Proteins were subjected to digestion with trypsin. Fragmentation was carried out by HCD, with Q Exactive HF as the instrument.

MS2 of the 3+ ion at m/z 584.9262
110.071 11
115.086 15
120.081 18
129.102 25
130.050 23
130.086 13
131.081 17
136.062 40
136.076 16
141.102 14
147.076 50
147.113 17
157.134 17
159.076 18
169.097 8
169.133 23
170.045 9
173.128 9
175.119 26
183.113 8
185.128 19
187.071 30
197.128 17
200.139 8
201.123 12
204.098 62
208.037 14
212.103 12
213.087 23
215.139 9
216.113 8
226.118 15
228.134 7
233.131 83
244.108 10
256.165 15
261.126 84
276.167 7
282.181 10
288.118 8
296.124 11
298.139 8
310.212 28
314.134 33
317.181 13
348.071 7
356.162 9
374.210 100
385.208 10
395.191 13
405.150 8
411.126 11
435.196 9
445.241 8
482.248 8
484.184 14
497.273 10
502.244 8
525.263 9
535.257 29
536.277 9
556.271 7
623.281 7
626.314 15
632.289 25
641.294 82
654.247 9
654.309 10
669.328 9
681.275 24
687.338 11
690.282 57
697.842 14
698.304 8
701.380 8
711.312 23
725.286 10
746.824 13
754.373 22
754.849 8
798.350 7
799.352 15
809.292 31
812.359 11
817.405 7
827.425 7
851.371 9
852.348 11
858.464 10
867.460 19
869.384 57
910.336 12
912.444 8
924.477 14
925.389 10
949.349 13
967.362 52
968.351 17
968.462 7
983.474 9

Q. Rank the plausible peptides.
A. M[Oxidation]LLPDTVGTGGDS[Phospho]HTR (prob. 0.95)

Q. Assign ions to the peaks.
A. b3 = 374.210, b2 = 261.126, a2 = 233.131, y13-H3PO4++ = 641.294, y13++ = 690.282, y9-H3PO4 = 869.384, y9 = 967.362, internal PDT = 314.134, y7 = 809.292, y11-H3PO4++ = 535.257, b3-CH4SO = 310.212, y1 = 175.119, y13-H2O++ = 681.275, y7-H3PO4 = 711.312, internal PD = 213.087, y15-H3PO4++ = 754.373, internal GT = 159.076, internal GT-CO = 131.081, b2-CH4SO = 197.128, y9++ = 484.184, y14-H3PO4++ = 697.842, y9-H2O = 949.349, y14++ = 746.824, y8 = 910.336, internal TV = 201.123, y8-H3PO4 = 812.359, immonium H = 110.071, internal PDT-H2O = 296.124, b6 = 687.338, internal TV-CO = 173.128, y7-H3PO4++ = 356.162, y9-H3PO4++ = 435.196, b6-H2O = 669.328, y7++ = 405.150, y4-H3PO4 = 482.248, internal TV-H2O = 183.113, y2 = 276.167, y10-H3PO4 = 968.462

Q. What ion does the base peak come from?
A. What appears at m/z 374.210 is b3, namely the first 3 residues (MLL), charge 1+.

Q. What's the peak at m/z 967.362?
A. The signal at m/z 967.362 corresponds to y9, namely the last 9 residues (GTGGDSHTR), charge 1+.

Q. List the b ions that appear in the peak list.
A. b2, b3 and b6.

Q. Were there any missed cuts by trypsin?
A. The peptide contains none.